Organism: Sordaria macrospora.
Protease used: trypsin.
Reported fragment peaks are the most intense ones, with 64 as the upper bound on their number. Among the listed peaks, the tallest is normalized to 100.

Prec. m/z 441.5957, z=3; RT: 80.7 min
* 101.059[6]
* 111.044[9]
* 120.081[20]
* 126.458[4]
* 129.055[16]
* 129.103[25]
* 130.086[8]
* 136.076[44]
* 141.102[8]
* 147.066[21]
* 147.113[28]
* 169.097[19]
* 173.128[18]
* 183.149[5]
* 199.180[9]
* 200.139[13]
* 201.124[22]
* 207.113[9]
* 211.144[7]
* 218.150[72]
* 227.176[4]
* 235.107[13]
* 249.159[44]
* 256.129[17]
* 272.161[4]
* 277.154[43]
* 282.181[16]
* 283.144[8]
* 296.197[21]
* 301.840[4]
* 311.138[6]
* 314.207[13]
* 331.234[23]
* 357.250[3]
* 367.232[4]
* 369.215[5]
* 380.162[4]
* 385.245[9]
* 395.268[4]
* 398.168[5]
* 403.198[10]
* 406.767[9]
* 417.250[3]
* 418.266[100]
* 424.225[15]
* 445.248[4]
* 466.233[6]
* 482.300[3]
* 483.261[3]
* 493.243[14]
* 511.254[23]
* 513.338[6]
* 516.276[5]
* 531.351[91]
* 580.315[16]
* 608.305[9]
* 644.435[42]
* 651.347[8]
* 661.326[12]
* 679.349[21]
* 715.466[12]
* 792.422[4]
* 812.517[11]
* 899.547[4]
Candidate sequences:
#1 LYFSPAILSIAK (0.99)
Elemental formula: C65H103N13O16 | Matched intensity: 87% | Bond coverage: 10 of 11 | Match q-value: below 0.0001 | Protein: Phytanoyl-CoA dioxygenase family protein (SMACR_03481, A0A8S8ZXQ5) | Location: 80-91 | Residues the ladder does not order: L1-Y2
Marked peaks:
120.081  Imm-F
129.103  y1-H2O
130.086  y1-NH3
136.076  Imm-Y
141.102  internal PA-CO
147.113  y1
169.097  internal PA
199.180  internal IL-CO
200.139  y2-H2O
201.124  y2-NH3
207.113  internal FS-CO
218.150  y2
227.176  internal IL
235.107  internal FS
249.159  a2
256.129  internal SPA
272.161  internal SIA
277.154  b2
282.181  internal PAI
283.144  internal YF-CO
311.138  internal YF
314.207  y3-NH3
331.234  y3
369.215  internal SPAI
380.162  internal YFS-H2O
385.245  internal AILS
395.268  internal PAIL
398.168  internal YFS
403.198  internal FSPA
406.767  y8++
418.266  y4
424.225  b3
482.300  internal PAILS
483.261  a4
493.243  b4-H2O
511.254  b4
513.338  y5-H2O
531.351  y5
580.315  a5
608.305  b5
644.435  y6
651.347  a6
661.326  b6-H2O
679.349  b6
715.466  y7
792.422  b7
812.517  y8
899.547  y9